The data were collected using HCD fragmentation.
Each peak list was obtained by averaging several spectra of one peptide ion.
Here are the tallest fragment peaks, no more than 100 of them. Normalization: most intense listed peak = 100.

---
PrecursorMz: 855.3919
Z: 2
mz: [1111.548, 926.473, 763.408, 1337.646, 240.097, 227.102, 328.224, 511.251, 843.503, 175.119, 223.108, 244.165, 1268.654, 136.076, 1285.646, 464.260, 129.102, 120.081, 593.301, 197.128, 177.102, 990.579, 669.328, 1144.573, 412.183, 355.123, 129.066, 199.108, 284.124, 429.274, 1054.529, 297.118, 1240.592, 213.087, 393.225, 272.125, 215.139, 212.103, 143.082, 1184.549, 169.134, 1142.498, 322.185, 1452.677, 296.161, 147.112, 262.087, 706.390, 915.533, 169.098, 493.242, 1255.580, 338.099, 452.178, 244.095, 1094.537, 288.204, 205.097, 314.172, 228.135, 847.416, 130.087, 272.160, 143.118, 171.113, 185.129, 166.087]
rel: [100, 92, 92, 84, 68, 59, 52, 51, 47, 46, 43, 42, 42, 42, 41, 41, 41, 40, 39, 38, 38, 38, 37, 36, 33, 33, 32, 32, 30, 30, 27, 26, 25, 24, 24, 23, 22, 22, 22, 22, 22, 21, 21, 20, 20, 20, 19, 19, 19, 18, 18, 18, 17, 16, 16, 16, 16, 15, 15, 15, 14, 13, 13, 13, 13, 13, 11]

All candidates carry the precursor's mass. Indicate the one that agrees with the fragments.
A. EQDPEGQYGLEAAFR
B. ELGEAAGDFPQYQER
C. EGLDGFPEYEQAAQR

Candidate A.

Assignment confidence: secure, 99%
Explained peaks: 175.119 -> y1, 322.185 -> y2, 393.225 -> y3, 464.260 -> y4, 593.301 -> y5, 706.390 -> y6, 763.408 -> y7, 926.473 -> y8, 1054.529 -> y9, 1111.548 -> y10, 1240.592 -> y11, 1337.646 -> y12, 669.328 -> y12^2, 1452.677 -> y13, 240.097 -> b2-H2O, 355.123 -> b3-H2O, 452.178 -> b4-H2O, 143.082 -> int. AA, 143.118 -> int. GL-CO, 171.113 -> int. GL, 199.108 -> int. PE-CO, 213.087 -> int. DP, 227.102 -> int. PE, 244.095 -> int. QD, 272.125 -> int. EAA, 284.124 -> int. PEG, 296.161 -> int. LEA-H2O, 314.172 -> int. LEA, 412.183 -> int. PEGQ, 120.081 -> imm(F), 136.076 -> imm(Y)